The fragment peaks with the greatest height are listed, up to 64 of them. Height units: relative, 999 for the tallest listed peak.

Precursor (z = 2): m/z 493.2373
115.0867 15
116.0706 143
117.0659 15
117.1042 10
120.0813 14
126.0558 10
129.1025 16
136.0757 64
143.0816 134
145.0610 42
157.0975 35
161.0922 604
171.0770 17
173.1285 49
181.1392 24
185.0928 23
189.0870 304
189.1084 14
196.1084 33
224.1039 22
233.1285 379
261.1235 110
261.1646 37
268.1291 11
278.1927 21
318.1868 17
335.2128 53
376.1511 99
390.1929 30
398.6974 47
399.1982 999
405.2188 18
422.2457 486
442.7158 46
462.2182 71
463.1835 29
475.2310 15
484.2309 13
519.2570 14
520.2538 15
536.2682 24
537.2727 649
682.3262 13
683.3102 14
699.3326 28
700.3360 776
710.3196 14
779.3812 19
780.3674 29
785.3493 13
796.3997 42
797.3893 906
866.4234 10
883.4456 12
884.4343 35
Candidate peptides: {"TSPYDSGPR(+6.02)": "99%"}
Molecular formula: C35[13C]6H62N12O16
Precursor error: -0.8 ppm
Explained intensity: 88%
Backbone bonds with an ion: 8 of 8
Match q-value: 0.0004
Protein: Glycosaminoglycan xylosylkinase (FAM20B, O75063)
Measured neutral mass: 984.460 Da
Matched peaks: [(117.0659, "int(SG-CO)"), (136.0757, "imm Y"), (145.0610, "int(SG)"), (157.0975, "int(SP-CO)"), (161.0922, "a2"), (171.0770, "b2-H2O"), (181.1392, "y1"), (185.0928, "int(SP)"), (189.0870, "b2"), (233.1285, "int(PY-CO)"), (261.1235, "int(PY)"), (261.1646, "y2-NH3"), (268.1291, "b3-H2O"), (278.1927, "y2"), (318.1868, "y3-NH3"), (335.2128, "y3"), (376.1511, "int(PYD)"), (390.1929, "y7-H2O++"), (399.1982, "y7++"), (405.2188, "y4-NH3"), (422.2457, "y4"), (442.7158, "y8++"), (463.1835, "int(SPYD)"), (484.2309, "parent-H2O++"), (519.2570, "y5-H2O"), (537.2727, "y5"), (682.3262, "y6-H2O"), (683.3102, "y6-NH3"), (700.3360, "y6"), (779.3812, "y7-H2O"), (780.3674, "y7-NH3"), (797.3893, "y7")]

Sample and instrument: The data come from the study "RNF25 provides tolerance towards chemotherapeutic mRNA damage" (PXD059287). Organism of origin: Homo sapiens. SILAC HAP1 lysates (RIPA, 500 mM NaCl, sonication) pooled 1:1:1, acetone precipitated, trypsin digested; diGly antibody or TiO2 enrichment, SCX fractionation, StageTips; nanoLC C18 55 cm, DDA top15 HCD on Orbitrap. Sample details: strain: HAP1; material: cells; dose: 5 µM; time: 4 hours; extract: diGly (ubiquitin remnant) peptide enrichment. The enzyme used for digestion was trypsin. For these measurements the instrument was Q Exactive Plus and fragmentation was done by HCD.